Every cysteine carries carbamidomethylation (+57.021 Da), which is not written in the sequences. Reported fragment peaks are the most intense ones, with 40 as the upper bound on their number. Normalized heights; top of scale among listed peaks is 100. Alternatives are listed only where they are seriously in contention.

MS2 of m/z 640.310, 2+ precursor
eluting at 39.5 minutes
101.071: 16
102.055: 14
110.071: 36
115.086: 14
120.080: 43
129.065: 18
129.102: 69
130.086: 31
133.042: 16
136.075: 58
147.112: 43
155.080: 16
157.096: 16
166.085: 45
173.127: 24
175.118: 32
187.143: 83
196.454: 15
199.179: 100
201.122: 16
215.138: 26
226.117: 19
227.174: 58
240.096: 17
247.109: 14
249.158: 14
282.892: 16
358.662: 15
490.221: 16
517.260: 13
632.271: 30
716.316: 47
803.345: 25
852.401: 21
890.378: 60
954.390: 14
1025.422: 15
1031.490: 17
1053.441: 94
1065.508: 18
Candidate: ILYSSPEEGER (confidence 99%)
PTMs: none | Elemental formula: C55H86N14O21 | Monoisotopic mass: 1278.6092 Da | Matched intensity: 41% | Bond coverage: 6 of 10 | From protein: Fibronectin (FN1, A0A671XN03) | Taxon: Sparus aurata | Measured neutral mass: 1278.605 Da | Order taken from the database: P6-E7, E8-E10
What each peak is:
101.071: 16 ?
102.055: 14 immonium E
110.071: 36 ?
115.086: 14 ?
120.080: 43 ?
129.065: 18 ?
129.102: 69 ?
130.086: 31 ?
133.042: 16 ?
136.075: 58 immonium Y
147.112: 43 ?
155.080: 16 ?
157.096: 16 ?
166.085: 45 ?
173.127: 24 ?
175.118: 32 y1
187.143: 83 ?
196.454: 15 ?
199.179: 100 a2
201.122: 16 ?
215.138: 26 ?
226.117: 19 ?
227.174: 58 b2
240.096: 17 ?
247.109: 14 ?
249.158: 14 ?
282.892: 16 ?
358.662: 15 y6^2
490.221: 16 y4
517.260: 13 ?
632.271: 30 ?
716.316: 47 y6
803.345: 25 y7
852.401: 21 ?
890.378: 60 y8
954.390: 14 ?
1025.422: 15 ?
1031.490: 17 ?
1053.441: 94 y9
1065.508: 18 ?

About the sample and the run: The biological material was derived from Sparus aurata. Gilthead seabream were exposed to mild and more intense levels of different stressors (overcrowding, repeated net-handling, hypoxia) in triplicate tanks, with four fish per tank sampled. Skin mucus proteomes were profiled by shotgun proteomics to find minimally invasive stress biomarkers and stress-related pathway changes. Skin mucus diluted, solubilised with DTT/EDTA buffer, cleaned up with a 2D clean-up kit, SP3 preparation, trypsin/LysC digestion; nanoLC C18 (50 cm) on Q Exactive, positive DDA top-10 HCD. Conditions of this sample: material: skin mucus; treatment: hypoxia. Proteolysis: trypsin. Instrument of acquisition: Q Exactive.